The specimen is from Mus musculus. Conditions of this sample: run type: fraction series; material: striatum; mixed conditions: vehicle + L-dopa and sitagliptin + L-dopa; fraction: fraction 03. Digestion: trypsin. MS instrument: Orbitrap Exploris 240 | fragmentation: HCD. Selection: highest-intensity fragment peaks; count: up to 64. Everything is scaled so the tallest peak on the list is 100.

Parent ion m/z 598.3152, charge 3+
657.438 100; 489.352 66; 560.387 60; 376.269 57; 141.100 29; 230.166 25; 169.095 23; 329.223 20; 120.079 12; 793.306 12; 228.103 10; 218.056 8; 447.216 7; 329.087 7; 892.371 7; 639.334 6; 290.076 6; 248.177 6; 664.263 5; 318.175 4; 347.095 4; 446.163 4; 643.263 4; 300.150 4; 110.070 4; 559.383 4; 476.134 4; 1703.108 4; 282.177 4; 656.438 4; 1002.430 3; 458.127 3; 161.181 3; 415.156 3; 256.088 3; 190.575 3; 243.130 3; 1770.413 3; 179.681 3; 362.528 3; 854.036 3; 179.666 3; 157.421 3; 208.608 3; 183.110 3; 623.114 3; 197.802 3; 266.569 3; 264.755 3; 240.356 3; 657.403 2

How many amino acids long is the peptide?
Length: 14 residues.

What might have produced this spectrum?
  FGLEGC(cam)EVMIPALK(tmt) 99%

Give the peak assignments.
y1 376.269
y2 489.352
y3 560.387
y4 657.438
y4^2 329.223
b3 318.175
b4 447.216
b6 664.263
b7 793.306
b8 892.371
int. PA-CO 141.100
int. PA 169.095
int. GC(cam) 218.056
int. LE 243.130
int. IPA 282.177
int. C(cam)E 290.076
int. GLE 300.150
int. EGC(cam)-H2O 329.087
int. EGC(cam) 347.095
int. GC(cam)EV 446.163
int. EGC(cam)E 476.134
imm. F 120.079
intact tag 230.166